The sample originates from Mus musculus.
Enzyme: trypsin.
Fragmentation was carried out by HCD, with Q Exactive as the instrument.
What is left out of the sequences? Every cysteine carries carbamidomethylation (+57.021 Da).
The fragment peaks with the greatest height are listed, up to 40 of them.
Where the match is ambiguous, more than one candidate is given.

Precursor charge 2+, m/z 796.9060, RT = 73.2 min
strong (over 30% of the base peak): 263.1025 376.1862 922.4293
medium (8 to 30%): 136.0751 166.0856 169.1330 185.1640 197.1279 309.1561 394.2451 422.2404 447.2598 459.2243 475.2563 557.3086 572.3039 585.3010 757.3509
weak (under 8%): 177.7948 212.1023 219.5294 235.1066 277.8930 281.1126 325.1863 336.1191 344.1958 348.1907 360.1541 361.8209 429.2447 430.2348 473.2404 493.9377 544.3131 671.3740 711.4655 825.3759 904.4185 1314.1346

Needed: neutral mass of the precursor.
Evaluating 2 × (m/z − 1.00728) gives 1591.797 Da.

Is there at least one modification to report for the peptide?
No modifications to list.

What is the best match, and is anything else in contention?
FDLVPVPPNLYGDF - 99%

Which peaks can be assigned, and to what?
922.43 [y8]; 376.19 [b3]; 263.10 [b2]; 585.30 [internal PPNLY]; 422.24 [internal PPNL]; 309.16 [internal PPN]; 572.30 [b5]; 166.09 [y1]; 169.13 [internal VP-CO]; 447.26 [a4]; 197.13 [internal VP]; 136.08 [immonium Y]; 475.26 [b4]; 281.11 [y2]; 544.31 [a5]; 212.10 [internal PN]; 336.12 [internal YGD]; 825.38 [y7]; 235.11 [a2]; 325.19 [internal PNL]; 348.19 [a3]; 904.42 [y8-H2O]; 671.37 [b6]

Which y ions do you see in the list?
y1, y2, y7 and y8.

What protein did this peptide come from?
Gelsolin (Gsn, P13020), residues 74 to 87; the same sequence is also encoded elsewhere (other genes: 1).